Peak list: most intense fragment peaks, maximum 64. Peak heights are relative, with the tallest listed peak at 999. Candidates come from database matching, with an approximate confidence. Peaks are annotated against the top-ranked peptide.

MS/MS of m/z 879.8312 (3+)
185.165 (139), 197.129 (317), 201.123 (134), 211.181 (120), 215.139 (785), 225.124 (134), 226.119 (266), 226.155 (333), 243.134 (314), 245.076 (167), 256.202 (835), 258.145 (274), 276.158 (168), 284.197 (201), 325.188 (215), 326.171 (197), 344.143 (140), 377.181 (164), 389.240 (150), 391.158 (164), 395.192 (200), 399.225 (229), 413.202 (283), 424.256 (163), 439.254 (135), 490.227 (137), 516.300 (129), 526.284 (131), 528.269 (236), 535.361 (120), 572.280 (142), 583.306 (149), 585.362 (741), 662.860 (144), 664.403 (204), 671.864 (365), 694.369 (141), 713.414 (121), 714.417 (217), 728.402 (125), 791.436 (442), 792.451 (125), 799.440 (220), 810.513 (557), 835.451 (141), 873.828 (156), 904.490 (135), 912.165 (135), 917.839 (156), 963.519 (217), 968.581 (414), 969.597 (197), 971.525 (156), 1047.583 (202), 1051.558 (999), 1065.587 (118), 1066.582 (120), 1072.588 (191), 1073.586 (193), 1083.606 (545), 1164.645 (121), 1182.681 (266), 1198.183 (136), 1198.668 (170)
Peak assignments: 276.158: y2, 389.240: y3, 585.362: y5, 810.513: y7, 968.581: y9, 1083.606: y10, 1182.681: y11, 1047.583: y19++, 1198.183: y22++, 243.134: b2, 714.417: b7, 671.864: b12++, 728.402: b13++, 835.451: b15++, 258.145: y2-H2O, 1065.587: y10-H2O, 1066.582: y10-NH3, 1164.645: y11-H2O, 225.124: b2-H2O, 326.171: b3-H2O, 413.202: b4-H2O, 526.284: b5-H2O, 583.306: b6-H2O, 662.860: b12-H2O++, 215.139: a2, 873.828: p-H2O+++, 197.129: int PV, 201.123: int SL, 226.155: int PK, 284.197: int LGL, 424.256: int TPKP, 439.254: int PVLE, 535.361: int PKPVL, 664.403: int PKPVLE
Sequence: ELTSLGLK[+57.0215]EAKDLVDGTPKPVLEK [very weak] or ELTSLGLKEAK[+57.0215]DLVDGTPKPVLEK [very weak] or ELTSLGLKE[+57.0215]AKDLVDGTPKPVLEK [very weak] or ELTSLGLKEAKD[+57.0215]LVDGTPKPVLEK [very weak]
Same sequence; the site is what is uncertain.
Observed mass: 2636.472 Da

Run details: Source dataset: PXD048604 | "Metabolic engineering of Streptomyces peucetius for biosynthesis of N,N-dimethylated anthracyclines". The sample is from Streptomyces peucetius subsp. caesius. Protein digestion was performed with trypsin. Tandem mass spectra were obtained on Q Exactive HF by means of HCD fragmentation.